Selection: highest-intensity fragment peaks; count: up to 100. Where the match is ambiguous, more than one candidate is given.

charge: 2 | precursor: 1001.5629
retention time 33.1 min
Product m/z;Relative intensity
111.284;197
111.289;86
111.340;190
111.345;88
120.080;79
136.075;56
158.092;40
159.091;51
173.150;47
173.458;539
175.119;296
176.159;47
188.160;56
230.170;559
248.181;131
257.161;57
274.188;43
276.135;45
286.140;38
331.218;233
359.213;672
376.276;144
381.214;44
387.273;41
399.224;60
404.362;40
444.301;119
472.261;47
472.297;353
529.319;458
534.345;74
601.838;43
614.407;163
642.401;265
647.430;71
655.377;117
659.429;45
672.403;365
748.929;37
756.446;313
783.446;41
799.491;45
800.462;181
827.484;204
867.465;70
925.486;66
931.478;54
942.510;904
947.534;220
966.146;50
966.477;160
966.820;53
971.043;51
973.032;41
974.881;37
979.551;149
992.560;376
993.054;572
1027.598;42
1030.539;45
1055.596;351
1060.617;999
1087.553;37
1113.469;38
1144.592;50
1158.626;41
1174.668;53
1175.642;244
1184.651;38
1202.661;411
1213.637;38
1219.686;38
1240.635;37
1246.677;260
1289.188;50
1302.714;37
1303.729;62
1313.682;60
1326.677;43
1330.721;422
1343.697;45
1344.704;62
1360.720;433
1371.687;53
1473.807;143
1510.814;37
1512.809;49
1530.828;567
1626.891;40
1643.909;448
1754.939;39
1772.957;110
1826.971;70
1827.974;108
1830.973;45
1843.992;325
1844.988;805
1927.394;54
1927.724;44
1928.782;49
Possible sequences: {"[TMT6plex]-ELGLNADLFQPTSLVR": 0.99}
Mods: a TMT 6/10/11-plex tag on the N-terminus; Formula: C87[13C]4H149N22[15N]O27; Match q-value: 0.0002; Protein match: E3 ubiquitin-protein ligase HECTD3 (HECTD3, Q5T447); Location: 377-392; Measured neutral mass: 2001.111 Da; Order not shown by the fragments: P11-S13
Annotated peaks:
ion	m/z
immonium F	120.080
y1-NH3	158.092
y1	175.119
cleaved tag	230.170
y2-NH3	257.161
y2	274.188
int FQ	276.135
int PTS	286.140
a1	331.218
b1	359.213
y3	387.273
int PTSL	399.224
a2	444.301
b2	472.297
b3	529.319
a4	614.407
b4	642.401
y6-NH3	655.377
y6	672.403
b5	756.446
a6	799.491
y7	800.462
b6	827.484
b7-NH3	925.486
b7	942.510
y8	947.534
parent-H2O^2	992.560
parent-NH3^2	993.054
a8	1027.598
b8	1055.596
y9	1060.617
a9	1174.668
y10	1175.642
b9-H2O	1184.651
b9	1202.661
y11	1246.677
b10	1330.721
y12-NH3	1343.697
y12-NH3+i	1344.704
y12	1360.720
y13	1473.807
b12-H2O	1510.814
y14-H2O	1512.809
y14	1530.828
y15-NH3	1626.891
y15	1643.909

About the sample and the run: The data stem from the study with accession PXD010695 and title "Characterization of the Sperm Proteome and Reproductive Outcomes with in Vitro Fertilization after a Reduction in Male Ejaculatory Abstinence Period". The sample originates from Homo sapiens. The sample: material: sperm from semen; clinical group: normal. Proteolysis was carried out with trypsin. Fragmentation by HCD; spectra measured on Orbitrap Fusion.